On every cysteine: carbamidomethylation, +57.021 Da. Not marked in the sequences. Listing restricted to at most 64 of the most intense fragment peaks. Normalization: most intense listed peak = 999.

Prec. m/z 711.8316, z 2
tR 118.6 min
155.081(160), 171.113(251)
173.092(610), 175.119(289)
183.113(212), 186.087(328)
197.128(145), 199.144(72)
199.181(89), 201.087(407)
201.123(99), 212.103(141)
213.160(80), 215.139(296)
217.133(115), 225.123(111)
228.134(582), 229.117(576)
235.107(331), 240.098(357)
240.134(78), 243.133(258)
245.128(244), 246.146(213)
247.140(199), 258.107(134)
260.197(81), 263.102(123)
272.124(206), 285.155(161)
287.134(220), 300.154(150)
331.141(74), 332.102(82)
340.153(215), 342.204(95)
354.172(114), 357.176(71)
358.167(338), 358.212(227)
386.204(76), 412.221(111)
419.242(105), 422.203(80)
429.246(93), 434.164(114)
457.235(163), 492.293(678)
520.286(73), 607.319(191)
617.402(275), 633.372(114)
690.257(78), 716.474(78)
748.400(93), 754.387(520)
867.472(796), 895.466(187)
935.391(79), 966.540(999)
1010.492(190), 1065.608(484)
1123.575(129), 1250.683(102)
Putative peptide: DFNGCLVELEQV 0.90
Modifications: only the fixed ones
Elemental formula: C61H95N15O22S
Calculated monoisotopic mass: 1421.6497 Da
Precursor mass error: -0.7 ppm
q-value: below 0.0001
Measured neutral mass: 1421.649 Da
Ions assigned:
y2-H2O: 228.13
y2-NH3: 229.12
y3-NH3: 358.17
a2: 235.11
y2: 246.15
b2: 263.10
b4: 434.16
b8: 935.39
b6-NH3: 690.26
y3-H2O: 357.18
Looks chimeric with: ATGQVVLFDGFLR, 2+, precursor 711.89. Ions: b2 173.09, y1 175.12, y4 492.29, y5 607.32, y6 754.39, y7 867.47, y8 966.54, y9 1065.61, y11 1250.68

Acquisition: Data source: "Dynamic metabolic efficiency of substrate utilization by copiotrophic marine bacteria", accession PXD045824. Species in the dataset: Alteromonas macleodii and Ruegeria pomeroyi DSS-3. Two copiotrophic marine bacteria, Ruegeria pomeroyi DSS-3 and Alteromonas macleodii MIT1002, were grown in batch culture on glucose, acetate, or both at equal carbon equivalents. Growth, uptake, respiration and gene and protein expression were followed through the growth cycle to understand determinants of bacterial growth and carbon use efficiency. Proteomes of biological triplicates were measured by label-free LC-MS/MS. The sample: strain: DSS-3; material: cells; medium: glucose + acetate. Digestion of the proteins employed trypsin. Instrument | Orbitrap Fusion.